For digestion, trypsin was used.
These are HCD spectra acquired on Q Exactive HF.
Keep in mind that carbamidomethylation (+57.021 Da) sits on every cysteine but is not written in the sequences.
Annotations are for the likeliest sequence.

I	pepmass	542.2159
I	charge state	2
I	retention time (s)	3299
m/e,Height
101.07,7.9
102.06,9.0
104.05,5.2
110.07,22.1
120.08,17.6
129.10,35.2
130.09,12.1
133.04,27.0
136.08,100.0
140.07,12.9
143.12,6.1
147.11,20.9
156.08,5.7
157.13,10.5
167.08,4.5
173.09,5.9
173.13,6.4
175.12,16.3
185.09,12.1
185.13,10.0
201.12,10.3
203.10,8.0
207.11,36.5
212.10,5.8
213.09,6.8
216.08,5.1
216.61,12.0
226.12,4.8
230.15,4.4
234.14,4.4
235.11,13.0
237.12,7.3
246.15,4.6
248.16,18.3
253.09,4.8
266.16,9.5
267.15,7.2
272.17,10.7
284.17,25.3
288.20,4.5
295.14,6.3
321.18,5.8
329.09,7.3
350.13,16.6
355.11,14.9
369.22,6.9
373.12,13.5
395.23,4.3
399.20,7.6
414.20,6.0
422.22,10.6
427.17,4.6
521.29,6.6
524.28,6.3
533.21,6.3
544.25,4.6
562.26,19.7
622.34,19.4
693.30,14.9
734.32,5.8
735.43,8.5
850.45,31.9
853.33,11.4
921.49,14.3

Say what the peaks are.
147.11 = y_1; 284.17 = y_2; 399.20 = y_3; 562.26 = y_4; 693.30 = y_5; 853.33 = y_6; 427.17 = y_6 2+; 129.10 = y_1-H2O; 130.09 = y_1-NH3; 266.16 = y_2-H2O; 267.15 = y_2-NH3; 544.25 = y_4-H2O; 213.09 = b_2-H2O; 373.12 = b_3-H2O; 102.06 = a_1; 203.10 = a_2; 533.21 = prec-H2O 2+; 104.05 = imm(M); 110.07 = imm(H); 133.04 = imm(C(cam)); 136.08 = imm(Y)

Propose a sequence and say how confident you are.
ETCMYDHK, probability 99%

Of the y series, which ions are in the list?
y1, y2, y3, y4, y5 and y6.